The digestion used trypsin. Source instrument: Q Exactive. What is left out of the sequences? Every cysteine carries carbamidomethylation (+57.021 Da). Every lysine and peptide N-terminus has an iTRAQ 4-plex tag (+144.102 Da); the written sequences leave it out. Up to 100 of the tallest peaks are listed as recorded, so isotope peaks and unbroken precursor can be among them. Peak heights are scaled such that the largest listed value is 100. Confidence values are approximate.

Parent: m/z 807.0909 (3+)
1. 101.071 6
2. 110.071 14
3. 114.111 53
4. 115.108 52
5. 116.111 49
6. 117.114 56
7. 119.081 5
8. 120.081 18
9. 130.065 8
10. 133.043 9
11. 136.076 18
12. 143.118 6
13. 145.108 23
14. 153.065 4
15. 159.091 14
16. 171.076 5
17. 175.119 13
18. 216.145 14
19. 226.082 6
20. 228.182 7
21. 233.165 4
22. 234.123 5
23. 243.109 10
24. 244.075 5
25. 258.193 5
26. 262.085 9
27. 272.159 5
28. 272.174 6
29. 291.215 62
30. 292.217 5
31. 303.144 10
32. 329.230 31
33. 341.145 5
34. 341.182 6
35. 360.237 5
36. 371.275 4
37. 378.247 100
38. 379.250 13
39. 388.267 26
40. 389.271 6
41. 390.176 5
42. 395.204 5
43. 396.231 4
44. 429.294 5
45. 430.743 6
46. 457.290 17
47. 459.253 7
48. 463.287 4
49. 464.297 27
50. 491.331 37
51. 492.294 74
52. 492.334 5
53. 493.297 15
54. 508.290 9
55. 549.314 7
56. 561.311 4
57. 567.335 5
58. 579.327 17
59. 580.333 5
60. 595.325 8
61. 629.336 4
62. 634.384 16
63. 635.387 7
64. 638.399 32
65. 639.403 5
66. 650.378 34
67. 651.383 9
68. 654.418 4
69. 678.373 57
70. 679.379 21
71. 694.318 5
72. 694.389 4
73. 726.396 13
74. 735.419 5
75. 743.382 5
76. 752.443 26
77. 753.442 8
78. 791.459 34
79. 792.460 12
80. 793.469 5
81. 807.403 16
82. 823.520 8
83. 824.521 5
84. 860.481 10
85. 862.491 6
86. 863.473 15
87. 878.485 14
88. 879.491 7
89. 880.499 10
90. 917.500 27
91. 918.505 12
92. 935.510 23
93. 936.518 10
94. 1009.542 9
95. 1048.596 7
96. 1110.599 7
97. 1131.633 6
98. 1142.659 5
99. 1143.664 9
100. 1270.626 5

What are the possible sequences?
{"ALYWLSGLTCTEQNFISK": "99%"}

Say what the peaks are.
291.215 y1, 378.247 y2, 491.331 y3, 638.399 y4, 752.443 y5, 880.499 y6, 1009.542 y7, 1110.599 y8, 1270.626 y9, 216.145 b1, 329.230 b2, 492.294 b3, 678.373 b4, 791.459 b5, 878.485 b6, 935.510 b7, 1048.596 b8, 360.237 y2-H2O, 735.419 y5-NH3, 862.491 y6-H2O, 863.473 y6-NH3, 860.481 b6-H2O, 917.500 b7-H2O, 1131.633 b9-H2O, 464.297 a3, 650.378 a4, 243.109 internal-QN, 244.075 internal-TC-H2O, 262.085 internal-TC, 272.159 internal-GLT, 390.176 internal-QNF, 101.071 immonium Q, 120.081 immonium F, 133.043 immonium C(cam), 136.076 immonium Y, 159.091 immonium W, 145.108 whole tag, 114.111 reporter, 115.108 reporter, 116.111 reporter, 117.114 reporter, 292.217 y1 isotope, 379.250 y2 isotope, 492.334 y3 isotope, 493.297 b3 isotope, 639.403 y4 isotope, 651.383 a4 isotope, 679.379 b4 isotope, 753.442 y5 isotope, 792.460 b5 isotope, 793.469 b5 2nd isotope, 879.491 b6 isotope, 918.505 b7-H2O isotope, 936.518 b7 isotope

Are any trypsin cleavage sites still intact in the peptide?
Zero.

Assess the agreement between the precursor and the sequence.
Theoretical m/z = 807.0905, thus error = +0.5 ppm.

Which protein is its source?
S-formylglutathione hydrolase (Esd, Q9R0P3), residues 47 to 64.